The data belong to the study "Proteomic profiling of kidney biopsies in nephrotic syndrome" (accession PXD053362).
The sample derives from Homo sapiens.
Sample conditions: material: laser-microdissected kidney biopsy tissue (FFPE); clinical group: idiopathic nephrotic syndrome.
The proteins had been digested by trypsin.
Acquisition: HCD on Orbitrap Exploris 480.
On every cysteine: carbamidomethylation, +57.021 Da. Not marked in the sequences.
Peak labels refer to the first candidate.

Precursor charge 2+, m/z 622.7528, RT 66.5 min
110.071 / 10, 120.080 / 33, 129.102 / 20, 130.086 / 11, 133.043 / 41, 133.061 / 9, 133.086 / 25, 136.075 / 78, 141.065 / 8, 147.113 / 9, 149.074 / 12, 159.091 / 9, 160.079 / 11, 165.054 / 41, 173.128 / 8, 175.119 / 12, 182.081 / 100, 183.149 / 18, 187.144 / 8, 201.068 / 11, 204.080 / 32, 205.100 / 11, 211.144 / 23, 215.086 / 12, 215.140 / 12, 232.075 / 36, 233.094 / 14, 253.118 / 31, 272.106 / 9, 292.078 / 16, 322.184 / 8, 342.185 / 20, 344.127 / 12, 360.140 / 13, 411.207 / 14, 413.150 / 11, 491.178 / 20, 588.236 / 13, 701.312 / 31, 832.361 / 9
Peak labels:
y1 +Y 182.08
y2 +A 253.12
y3 +C 413.15
b2 +MT 233.09
b4 +EE 491.18
b5 +P 588.24
b6 +L 701.31
b7 +M 832.36
b2-H2O 215.09
b3-H2O 344.13
a2 205.10
PL-CO internal 183.15
CA-CO internal 204.08
PL internal 211.14
CA internal 232.08
MC internal 292.08
PLM internal 342.19
TEE internal 360.14
immonium C(cam) 133.04
immonium Y 136.08
Best match: MTEEPLMCAY
Estimated confidence: 99%
Other possibilities: none
Formula: C52H81N11O18S3
Calculated mass: 1243.4923 Da
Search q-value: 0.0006
Residues the ladder does not order: M1-T2